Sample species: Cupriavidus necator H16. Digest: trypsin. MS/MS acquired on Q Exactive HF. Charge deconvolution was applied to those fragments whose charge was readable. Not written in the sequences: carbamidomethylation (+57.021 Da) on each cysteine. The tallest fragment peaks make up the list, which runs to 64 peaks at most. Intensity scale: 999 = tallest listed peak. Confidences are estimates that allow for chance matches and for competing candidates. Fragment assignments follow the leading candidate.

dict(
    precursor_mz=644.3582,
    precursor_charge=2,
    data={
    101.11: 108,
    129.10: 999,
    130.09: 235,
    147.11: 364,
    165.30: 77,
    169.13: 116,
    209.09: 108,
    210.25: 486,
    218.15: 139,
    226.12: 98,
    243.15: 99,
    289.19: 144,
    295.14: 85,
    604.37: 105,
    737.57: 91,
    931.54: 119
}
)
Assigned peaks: 147.11 [y1 +K], 218.15 [y2 +A], 289.19 [y3 +A], 604.37 [y6 +TTI], 931.54 [y9 +PVM], 243.15 [b2 +KN], 129.10 [y1-H2O], 130.09 [y1-NH3], 226.12 [b2-NH3], 101.11 [a1]
Call: KNNPVMTTIAAK, 99%
PTMs: none; Error: +0.1 ppm; Order not shown by the fragments: K1-N2, P4-M6, T7-I9